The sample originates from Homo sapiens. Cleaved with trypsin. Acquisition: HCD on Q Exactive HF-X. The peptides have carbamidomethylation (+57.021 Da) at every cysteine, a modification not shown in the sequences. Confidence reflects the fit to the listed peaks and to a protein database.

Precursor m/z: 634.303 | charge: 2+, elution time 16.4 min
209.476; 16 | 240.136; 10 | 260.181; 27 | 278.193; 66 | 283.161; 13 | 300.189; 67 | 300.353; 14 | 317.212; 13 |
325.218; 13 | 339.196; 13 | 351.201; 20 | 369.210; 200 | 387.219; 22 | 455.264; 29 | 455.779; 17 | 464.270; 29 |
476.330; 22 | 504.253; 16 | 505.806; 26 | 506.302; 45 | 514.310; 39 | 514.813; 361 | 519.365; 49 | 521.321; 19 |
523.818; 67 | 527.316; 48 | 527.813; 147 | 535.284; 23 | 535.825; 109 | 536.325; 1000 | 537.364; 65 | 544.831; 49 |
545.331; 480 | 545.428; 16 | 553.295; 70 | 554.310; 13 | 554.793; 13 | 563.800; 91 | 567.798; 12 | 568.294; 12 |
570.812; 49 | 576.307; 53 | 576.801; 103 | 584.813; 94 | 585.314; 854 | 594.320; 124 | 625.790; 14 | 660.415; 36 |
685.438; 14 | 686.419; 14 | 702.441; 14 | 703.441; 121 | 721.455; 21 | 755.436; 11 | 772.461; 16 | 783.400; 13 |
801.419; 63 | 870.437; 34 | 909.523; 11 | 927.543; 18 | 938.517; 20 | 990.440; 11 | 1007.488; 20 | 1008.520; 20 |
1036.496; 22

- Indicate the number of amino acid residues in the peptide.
  It has 9 residues.

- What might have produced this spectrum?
  - R(+6.02)HS(+79.97)PS(+79.97)PR(+6.02)PR(+6.02), 99%

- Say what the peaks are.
  278.193: y2+, 537.364: y4+, 801.419: y6+, 300.189: b2+, 260.181: y2-H2O+, 703.441: y6-H3PO4+, 783.400: y6-H2O+, 870.437: y7-H3PO4+, 1007.488: y8-H3PO4+, 504.253: y8-H3PO4++, 283.161: b2-NH3+, 369.210: b3-H3PO4+, 585.314: p-H3PO4++, 625.790: p-NH3++

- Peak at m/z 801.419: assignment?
  The peak at m/z 801.419 comes from y6+, that is, the last 6 residues (PSPRPR), charge 1+.

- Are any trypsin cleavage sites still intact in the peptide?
  There are none.

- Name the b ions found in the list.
  b2.

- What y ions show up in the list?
  y2, y4 and y6.